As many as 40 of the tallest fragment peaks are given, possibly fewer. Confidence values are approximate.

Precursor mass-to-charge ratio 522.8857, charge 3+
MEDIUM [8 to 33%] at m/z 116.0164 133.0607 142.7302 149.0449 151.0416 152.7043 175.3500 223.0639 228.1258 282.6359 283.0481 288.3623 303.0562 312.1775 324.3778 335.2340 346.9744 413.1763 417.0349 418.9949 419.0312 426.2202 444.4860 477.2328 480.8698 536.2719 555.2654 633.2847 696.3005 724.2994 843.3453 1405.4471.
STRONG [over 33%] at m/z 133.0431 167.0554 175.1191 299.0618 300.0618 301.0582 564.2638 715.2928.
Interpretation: (tmt)-SC(cam)SC(cam)QC(cam)ENHR (prob. 0.99)
Molecular formula: C55[13C]4H96N21[15N]O22S3
Monoisotopic mass: 1565.6336 Da
Precursor error: +1.1 ppm
Cleavages seen: 8 of 9
Protein's organism: Mus musculus
Order not shown by the fragments: S1-C2
Labelled peaks: 133.0431 [immonium C(cam)], 175.1191 [y1], 312.1775 [y2], 413.1763 [y6-H2O++], 426.2202 [y3], 477.2328 [b2], 536.2719 [a3], 555.2654 [y4], 564.2638 [b3], 696.3005 [a4], 715.2928 [y5], 724.2994 [b4], 843.3453 [y6]

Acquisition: Origin (species): Mus musculus. Tissue lysis in RIPA, acetone precipitation, trypsin digestion, TMT11plex labelling, ZIC-HILIC glycopeptide enrichment; Vanquish Neo nanoLC, Orbitrap Exploris 240, DDA stepped HCD. Proteins were digested with trypsin. Instrument and fragmentation method: Orbitrap Exploris 240, HCD.